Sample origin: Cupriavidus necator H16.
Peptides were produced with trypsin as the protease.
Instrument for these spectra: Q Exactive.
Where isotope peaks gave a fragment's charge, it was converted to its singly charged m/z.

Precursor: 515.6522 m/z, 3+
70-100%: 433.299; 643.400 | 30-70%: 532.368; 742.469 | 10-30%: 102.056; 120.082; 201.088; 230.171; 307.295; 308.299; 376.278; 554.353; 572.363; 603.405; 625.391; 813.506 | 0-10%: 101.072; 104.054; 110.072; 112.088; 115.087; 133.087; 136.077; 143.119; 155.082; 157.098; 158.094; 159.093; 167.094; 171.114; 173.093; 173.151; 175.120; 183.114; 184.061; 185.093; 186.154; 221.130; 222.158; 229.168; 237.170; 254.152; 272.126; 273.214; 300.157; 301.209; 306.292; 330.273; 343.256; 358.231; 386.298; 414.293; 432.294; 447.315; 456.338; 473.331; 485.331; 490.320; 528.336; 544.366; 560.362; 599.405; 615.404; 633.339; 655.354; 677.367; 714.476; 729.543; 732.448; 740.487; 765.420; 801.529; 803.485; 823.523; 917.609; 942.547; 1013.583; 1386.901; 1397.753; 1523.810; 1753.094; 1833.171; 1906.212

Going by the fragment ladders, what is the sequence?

The precursor sits at m/z 515.6522 with charge 3+, so the neutral mass is 1543.935 Da.

y series, C-terminal end first, starting from the mass of water plus a proton (19.018):
y1 376.278: +357.260 = K(+229.16)
y2 433.299: +57.021 = G
y3 532.368: +99.069 = V
y4 603.405: +71.037 = A
y5 732.448: +129.043 = E
y6 803.485: +71.037 = A
Last y ion to MH+: 741.46 = unidentified residues

For the b series, read from the N-terminus and start from a proton (1.007):
b1 301.209: +300.202 = A with the terminal +229.16
b2 414.293: +113.084 = L/I
b3 485.331: +71.038 = A
b4 572.363: +87.032 = S
b5 643.400: +71.037 = A
b6 742.469: +99.069 = V
b7 813.506: +71.037 = A
b8 942.547: +129.041 = E
b9 1013.583: +71.036 = A
Last b ion to whole peptide (MH+, less water): 513.35 = a gap (could be K(+229.16) + R, in either order)

Match: [TMT6plex]-AIASAVAEAVGK[TMT6plex], calculated mass 1543.934 Da. The steps do not tell L from I, so the letters chosen there are not shown by the ladders.

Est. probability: 0.99
Peak assignments:
- y1, 376.278
- y2, 433.299
- y3, 532.368
- y4, 603.405
- y5, 732.448
- y6, 803.485
- b1, 301.209
- b2, 414.293
- b3, 485.331
- b4, 572.363
- b5, 643.400
- b6, 742.469
- b7, 813.506
- b8, 942.547
- b9, 1013.583
- b4-H2O, 554.353
- b5-H2O, 625.391
- a1, 273.214
- a2, 386.298
- a4, 544.366
- a5, 615.404
- a6, 714.476
- internal-AV-CO, 143.119
- internal-VG, 157.098
- internal-AV, 171.114
- internal-AE-CO, 173.093
- internal-AE, 201.088
- internal-AEA, 272.126
- internal-VAE, 300.157
- Imm-E, 102.056
- cleaved tag, 230.171